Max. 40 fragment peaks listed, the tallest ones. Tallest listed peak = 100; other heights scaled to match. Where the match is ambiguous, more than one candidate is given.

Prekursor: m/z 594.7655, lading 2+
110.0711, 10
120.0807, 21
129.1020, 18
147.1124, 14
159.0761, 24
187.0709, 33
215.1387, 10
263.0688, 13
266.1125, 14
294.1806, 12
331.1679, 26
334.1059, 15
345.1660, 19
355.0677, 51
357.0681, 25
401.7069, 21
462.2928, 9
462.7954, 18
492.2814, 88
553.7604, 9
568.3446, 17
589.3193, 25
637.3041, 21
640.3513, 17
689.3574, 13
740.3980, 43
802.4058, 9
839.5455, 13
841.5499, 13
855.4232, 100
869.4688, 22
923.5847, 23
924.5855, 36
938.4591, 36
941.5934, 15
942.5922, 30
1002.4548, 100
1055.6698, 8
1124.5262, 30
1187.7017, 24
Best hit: GEM[+15.9949]DTFPTFK (confident)
Formula: C53H77N11O18S | Precursor mass error: -0.4 ppm | Bonds covered: 6 of 9 | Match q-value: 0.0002 | Source protein: ATP synthase peripheral stalk subunit F6, mitochondrial (Atp5pf, P97450) | Location: 85-94 | Taxon: Mus musculus | Observed mass: 1187.516 Da
Labelled peaks: [(1002.4548, "y8"), (855.4232, "y7"), (492.2814, "y4"), (740.3980, "y6"), (938.4591, "y8-CH4SO"), (187.0709, "b2"), (159.0761, "a2"), (120.0807, "immonium F"), (129.1020, "y1-H2O"), (334.1059, "b3"), (147.1124, "y1"), (263.0688, "M[+15.9949]D internal"), (294.1806, "y2")]

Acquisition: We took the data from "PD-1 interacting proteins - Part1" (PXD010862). Sample species: Mus musculus. The sample was digested using trypsin. Acquisition instrument: Orbitrap Fusion Lumos. Fragments with a clear isotope pattern were recalculated as singly charged ions.